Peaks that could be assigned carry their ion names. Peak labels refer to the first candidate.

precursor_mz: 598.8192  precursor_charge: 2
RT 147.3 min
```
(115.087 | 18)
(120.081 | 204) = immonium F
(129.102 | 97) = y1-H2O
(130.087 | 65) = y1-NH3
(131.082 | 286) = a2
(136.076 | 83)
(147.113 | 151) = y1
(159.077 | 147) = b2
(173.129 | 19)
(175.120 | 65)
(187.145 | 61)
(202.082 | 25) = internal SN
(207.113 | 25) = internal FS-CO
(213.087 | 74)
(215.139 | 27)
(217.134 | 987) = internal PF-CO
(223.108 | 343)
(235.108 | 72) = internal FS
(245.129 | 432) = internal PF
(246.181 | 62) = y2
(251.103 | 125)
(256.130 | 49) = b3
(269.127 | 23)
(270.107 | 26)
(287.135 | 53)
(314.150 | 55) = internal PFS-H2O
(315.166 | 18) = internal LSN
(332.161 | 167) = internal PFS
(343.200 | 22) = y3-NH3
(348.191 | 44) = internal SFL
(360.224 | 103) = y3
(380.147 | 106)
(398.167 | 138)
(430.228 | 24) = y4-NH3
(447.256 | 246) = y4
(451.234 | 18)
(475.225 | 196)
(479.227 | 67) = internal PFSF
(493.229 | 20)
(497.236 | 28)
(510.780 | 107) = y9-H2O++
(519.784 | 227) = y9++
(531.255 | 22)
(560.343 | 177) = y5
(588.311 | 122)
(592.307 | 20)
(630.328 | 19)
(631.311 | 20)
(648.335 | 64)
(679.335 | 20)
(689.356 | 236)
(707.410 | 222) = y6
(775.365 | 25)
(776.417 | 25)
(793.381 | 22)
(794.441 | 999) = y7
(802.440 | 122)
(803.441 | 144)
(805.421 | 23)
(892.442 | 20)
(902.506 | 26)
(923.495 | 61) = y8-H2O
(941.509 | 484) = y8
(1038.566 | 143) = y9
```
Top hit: SAPFSFLSNVK
Certainty: 0.99
Mods: none
Chemical formula: C56H85N13O16
Calculated mass: 1195.6237 Da
Precursor error: +0.1 ppm
Bonds covered: 9 of 10
Protein: Interleukin-1 alpha (IL1A, P01583)
Protein positions: 113-123
Taxon: Homo sapiens
Precursor neutral mass: 1195.624 Da
Residues whose order the peaks leave open: S1-A2

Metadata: The sample was sourced from Homo sapiens. Sample conditions: material: peripheral blood mononuclear cells; treatment: inflammatory stimulation plus dexamethasone; extract: cytoplasmic proteins. Digestion of the proteins employed trypsin. Fragmentation mode: HCD.